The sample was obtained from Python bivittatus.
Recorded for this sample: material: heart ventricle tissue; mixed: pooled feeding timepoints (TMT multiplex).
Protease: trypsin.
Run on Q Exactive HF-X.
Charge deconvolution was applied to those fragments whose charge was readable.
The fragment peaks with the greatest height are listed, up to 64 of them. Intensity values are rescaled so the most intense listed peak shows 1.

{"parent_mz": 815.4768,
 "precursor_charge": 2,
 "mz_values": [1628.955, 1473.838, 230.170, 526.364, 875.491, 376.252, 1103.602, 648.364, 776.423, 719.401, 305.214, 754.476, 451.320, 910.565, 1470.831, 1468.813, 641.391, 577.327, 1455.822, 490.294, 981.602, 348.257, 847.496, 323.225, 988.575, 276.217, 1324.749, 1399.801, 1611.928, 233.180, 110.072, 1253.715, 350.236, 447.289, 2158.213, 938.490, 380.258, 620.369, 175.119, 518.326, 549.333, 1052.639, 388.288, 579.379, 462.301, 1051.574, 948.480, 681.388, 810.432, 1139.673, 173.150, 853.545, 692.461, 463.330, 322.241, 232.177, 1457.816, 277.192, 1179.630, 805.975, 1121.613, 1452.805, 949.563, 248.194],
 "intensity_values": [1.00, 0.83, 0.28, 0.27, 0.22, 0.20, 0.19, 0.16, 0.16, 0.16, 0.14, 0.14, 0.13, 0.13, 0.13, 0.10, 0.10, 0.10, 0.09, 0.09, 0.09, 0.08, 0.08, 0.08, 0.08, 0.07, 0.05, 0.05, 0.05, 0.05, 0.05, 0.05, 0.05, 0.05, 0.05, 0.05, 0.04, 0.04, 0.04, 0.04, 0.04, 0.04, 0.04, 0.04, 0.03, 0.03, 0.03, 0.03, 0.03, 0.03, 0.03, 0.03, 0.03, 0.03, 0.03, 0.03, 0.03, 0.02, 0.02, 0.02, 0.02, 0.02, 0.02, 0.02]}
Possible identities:
1. (tmtpro)-AAAYEQLQK(tmtpro) - highly likely
Modified residues: a TMTpro tag on the N-terminus and a TMTpro tag on K9 | Molecular formula: C61[13C]14H122N14[15N]4O21 | Monoisotopic mass: 1628.9383 Da | Precursor error: +0.5 ppm | Explained intensity: 14% | Bonds covered: 8 of 8 | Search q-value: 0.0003 | Protein: Mitochondrial import receptor subunit TOM70 (TOMM70, A0A9F2NIE4) | Location: 139-147 | Organism: Python bivittatus
Matched peaks: cleaved tag = 305.214, a1 = 348.257, b1 = 376.252, b2 = 447.289, y1 = 451.320, b3 = 518.326, y2 = 579.379, b4 = 681.388, y3 = 692.461, b5 = 810.432, b6 = 938.490, y5 = 949.563, b7 = 1051.574, b8 = 1179.630